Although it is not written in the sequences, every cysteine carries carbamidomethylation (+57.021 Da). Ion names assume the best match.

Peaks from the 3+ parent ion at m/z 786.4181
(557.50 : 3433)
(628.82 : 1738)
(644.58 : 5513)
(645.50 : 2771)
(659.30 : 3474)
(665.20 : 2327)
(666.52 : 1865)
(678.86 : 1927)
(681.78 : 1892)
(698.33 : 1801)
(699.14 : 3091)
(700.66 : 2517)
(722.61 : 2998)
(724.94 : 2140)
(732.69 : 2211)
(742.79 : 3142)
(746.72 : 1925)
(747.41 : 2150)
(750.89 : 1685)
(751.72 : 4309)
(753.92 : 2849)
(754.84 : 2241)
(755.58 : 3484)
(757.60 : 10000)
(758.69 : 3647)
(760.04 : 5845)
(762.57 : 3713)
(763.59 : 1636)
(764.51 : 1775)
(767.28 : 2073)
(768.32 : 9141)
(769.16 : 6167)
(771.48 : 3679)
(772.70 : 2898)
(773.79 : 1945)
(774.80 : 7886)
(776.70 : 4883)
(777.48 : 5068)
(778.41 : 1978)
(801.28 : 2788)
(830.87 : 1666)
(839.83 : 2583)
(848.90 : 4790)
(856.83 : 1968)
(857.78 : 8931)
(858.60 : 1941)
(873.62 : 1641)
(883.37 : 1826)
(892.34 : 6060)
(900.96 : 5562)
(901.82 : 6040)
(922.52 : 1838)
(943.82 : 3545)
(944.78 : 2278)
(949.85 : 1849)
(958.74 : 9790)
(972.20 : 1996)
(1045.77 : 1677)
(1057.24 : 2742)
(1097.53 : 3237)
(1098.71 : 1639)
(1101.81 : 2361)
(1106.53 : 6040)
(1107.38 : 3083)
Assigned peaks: 557.50 -> y(5), 644.58 -> y(6), 757.60 -> y(7), 856.83 -> y(8), 943.82 -> y(9), 1101.81 -> y(11), 751.72 -> b(16)²⁺, 801.28 -> b(17)²⁺, 857.78 -> b(18)²⁺, 958.74 -> b(20)²⁺, 1106.53 -> b(23)²⁺, 758.69 -> y(7) isotope, 944.78 -> y(9) isotope
Match: GVHLSGYSPLGSTGTSVLSDPVVK (prob. 90%)
Elemental formula: C104H169N27O35
Calculated monoisotopic mass: 2356.2274 Da
Precursor mass error: +2.1 ppm
Cleavages seen: 8 of 23
Order taken from the database: G1-T13, G14-T15, P21-V23

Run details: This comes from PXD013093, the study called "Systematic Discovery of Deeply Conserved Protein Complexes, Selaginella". The origin of the sample is Selaginella moellendorffii. Sample conditions: run type: fraction series; material: green tissue; extract: native protein extract, size exclusion chromatography; fraction: SEC fraction 30. Peptides were produced with trypsin as the protease. Recorded on Orbitrap Fusion Lumos. MS2 resolution: low (0.5 m/z tolerance).